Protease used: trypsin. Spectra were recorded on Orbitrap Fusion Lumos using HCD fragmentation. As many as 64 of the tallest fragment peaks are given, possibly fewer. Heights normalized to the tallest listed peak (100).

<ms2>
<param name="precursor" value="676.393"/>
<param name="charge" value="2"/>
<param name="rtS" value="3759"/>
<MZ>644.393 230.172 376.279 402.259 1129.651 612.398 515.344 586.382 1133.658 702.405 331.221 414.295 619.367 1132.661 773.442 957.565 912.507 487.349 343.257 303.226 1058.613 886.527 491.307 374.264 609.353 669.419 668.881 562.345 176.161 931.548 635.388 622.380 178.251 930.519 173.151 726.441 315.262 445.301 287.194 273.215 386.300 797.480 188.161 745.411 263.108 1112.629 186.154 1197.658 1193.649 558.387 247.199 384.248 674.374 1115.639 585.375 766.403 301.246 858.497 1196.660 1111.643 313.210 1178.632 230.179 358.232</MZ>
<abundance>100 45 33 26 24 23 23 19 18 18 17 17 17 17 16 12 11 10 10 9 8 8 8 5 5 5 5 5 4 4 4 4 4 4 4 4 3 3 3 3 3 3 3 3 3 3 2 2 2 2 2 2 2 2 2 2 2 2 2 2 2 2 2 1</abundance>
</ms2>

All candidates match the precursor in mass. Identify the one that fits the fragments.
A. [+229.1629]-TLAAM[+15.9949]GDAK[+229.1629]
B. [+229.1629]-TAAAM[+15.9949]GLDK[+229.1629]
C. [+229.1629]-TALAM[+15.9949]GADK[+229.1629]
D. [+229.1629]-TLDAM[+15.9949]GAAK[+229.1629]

[+229.1629]-TALAM[+15.9949]GADK[+229.1629], option C. b and y ions matched: 7 for A, 4 for B, 9 for C and 2 for D.

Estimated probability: 0.99
Marked peaks: 230.17 cleaved tag, 303.23 a1, 331.22 b1, 374.26 a2, 376.28 y1, 384.25 b2-H2O, 402.26 b2, 487.35 a3, 491.31 y2, 515.34 b3, 558.39 a4, 562.35 y3, 586.38 b4, 619.37 y4, 644.39 precursor-CH4SO 2+, 669.42 b5-CH4SO, 702.41 y5-CH4SO, 726.44 b6-CH4SO, 766.40 y5, 773.44 y6-CH4SO, 797.48 b7-CH4SO, 886.53 y7-CH4SO, 912.51 b8-CH4SO, 957.57 y8-CH4SO